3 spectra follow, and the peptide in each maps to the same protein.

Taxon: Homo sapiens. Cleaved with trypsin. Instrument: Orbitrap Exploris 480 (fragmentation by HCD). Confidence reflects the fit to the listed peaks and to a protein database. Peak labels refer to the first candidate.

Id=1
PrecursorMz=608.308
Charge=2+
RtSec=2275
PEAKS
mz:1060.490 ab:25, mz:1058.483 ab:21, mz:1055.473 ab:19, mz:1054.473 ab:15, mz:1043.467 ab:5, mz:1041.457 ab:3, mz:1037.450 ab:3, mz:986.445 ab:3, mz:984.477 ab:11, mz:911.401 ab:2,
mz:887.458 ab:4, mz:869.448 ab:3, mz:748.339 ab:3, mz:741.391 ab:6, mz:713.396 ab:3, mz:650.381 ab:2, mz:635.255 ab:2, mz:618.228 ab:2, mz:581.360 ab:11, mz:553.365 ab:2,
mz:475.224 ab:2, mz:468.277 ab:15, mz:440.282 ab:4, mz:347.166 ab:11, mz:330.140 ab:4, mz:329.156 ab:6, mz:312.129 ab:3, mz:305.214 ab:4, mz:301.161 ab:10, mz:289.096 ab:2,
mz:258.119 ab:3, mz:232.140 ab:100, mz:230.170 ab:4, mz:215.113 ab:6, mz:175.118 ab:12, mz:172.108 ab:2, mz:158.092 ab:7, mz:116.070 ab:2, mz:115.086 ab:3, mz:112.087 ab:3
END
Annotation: [(112.087, "immonium R-17"), (158.092, "y1-17"), (175.118, "y1"), (215.113, "y2-17"), (232.140, "y2"), (289.096, "internal C(+57.02)Q"), (305.214, "intact tag"), (329.156, "y3-18"), (330.140, "y3-17"), (347.166, "y3"), (440.282, "a1"), (468.277, "b1"), (475.224, "y4"), (553.365, "a2"), (581.360, "b2"), (618.228, "y5-17"), (635.255, "y5"), (713.396, "a3"), (741.391, "b3"), (748.339, "y6"), (869.448, "b4"), (984.477, "b5")]
Assignment: (+304.21)-YLC(+57.02)QN(+0.98)GR 99%

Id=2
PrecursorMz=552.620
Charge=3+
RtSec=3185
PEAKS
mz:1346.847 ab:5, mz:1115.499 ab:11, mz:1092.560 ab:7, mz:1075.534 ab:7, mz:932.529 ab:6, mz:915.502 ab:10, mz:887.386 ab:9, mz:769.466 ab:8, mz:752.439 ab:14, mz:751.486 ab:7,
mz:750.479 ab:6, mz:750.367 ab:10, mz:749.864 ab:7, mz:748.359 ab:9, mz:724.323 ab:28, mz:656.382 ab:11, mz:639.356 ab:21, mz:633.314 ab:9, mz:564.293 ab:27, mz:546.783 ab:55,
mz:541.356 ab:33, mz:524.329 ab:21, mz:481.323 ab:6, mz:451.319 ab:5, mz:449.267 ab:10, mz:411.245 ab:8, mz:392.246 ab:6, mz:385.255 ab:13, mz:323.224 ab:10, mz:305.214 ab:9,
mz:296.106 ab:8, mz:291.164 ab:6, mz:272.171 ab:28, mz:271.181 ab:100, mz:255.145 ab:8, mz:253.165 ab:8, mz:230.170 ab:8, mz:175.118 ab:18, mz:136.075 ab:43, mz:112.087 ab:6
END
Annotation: [(112.087, "immonium R-17"), (136.075, "immonium Y"), (175.118, "y1"), (255.145, "y2-17"), (271.181, "y4^2+"), (272.171, "y2"), (305.214, "intact tag"), (392.246, "b1"), (411.245, "y3-17"), (449.267, "b2"), (524.329, "y4-17"), (541.356, "y4"), (546.783, "y8^2+"), (564.293, "b3"), (639.356, "y5-17"), (656.382, "y5"), (724.323, "b4"), (752.439, "y6-17"), (769.466, "y6"), (887.386, "b5"), (915.502, "y7-17"), (932.529, "y7"), (1075.534, "y8-17"), (1092.560, "y8"), (1115.499, "b7")]
Assignment: (+304.21)-SGN(+0.98)C(+57.02)YLDIRPR 99%

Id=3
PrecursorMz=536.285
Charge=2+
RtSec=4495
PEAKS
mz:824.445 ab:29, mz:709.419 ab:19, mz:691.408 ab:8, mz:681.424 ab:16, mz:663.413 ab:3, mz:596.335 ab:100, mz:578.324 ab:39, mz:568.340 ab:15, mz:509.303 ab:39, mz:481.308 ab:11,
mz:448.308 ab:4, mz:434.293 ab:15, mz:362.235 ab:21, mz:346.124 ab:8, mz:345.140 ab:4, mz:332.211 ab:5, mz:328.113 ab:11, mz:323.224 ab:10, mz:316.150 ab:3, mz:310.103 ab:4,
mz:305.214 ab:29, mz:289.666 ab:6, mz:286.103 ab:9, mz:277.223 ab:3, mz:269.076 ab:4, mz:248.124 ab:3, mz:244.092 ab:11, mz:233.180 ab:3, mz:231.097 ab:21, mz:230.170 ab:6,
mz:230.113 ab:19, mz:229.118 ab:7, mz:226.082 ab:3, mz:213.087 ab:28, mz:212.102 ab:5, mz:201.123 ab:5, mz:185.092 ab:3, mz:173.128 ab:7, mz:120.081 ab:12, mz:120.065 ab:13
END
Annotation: [(120.065, "y1"), (120.081, "immonium F"), (173.128, "internal SL-28"), (201.123, "internal SL"), (229.118, "internal LD"), (230.113, "y2-18"), (231.097, "y2-17"), (244.092, "internal DQ"), (248.124, "y2"), (305.214, "intact tag"), (316.150, "internal SLD"), (345.140, "y3-18"), (346.124, "y3-17"), (362.235, "b1"), (481.308, "a2"), (509.303, "b2"), (568.340, "a3"), (578.324, "b3-18"), (596.335, "b3"), (681.424, "a4"), (691.408, "b4-18"), (709.419, "b4"), (824.445, "b5")]
Assignment: (+304.21)-GFSLDQT 99%

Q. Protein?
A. Fibrillin-1 (FBN1, P35555).